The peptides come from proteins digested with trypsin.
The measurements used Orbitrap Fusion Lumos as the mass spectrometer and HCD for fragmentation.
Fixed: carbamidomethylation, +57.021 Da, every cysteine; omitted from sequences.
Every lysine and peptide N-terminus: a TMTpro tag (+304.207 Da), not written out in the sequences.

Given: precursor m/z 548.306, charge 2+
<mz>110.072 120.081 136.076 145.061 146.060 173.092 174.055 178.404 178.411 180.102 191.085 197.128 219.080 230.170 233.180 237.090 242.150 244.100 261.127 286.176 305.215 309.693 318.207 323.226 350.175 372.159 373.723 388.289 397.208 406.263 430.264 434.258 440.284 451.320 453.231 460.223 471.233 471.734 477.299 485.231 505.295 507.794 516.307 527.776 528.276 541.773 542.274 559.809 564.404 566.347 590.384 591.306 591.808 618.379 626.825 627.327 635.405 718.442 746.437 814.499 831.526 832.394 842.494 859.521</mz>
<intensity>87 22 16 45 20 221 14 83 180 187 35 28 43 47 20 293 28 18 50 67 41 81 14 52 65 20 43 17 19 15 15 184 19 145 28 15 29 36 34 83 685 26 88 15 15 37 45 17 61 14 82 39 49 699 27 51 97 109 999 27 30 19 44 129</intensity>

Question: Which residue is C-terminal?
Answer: Alanine, i.e. A.

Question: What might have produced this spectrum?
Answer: EALQLM[Oxidation]A
Reliability: 98%

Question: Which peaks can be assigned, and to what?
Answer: 173.09 y2-CH4SO, 219.08 y2-H2O, 237.09 y2, 242.15 internal LQ, 261.13 internal LM[Oxidation], 286.18 y3-CH4SO, 305.22 cleaved tag, 350.18 y3, 406.26 a1, 434.26 b1, 460.22 y4-H2O, 477.30 a2, 505.30 b2, 516.31 prec-CH4SO++, 590.38 a3, 618.38 b3, 718.44 a4, 746.44 b4, 831.53 a5, 842.49 b5-NH3, 859.52 b5

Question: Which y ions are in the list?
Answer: y2 and y3.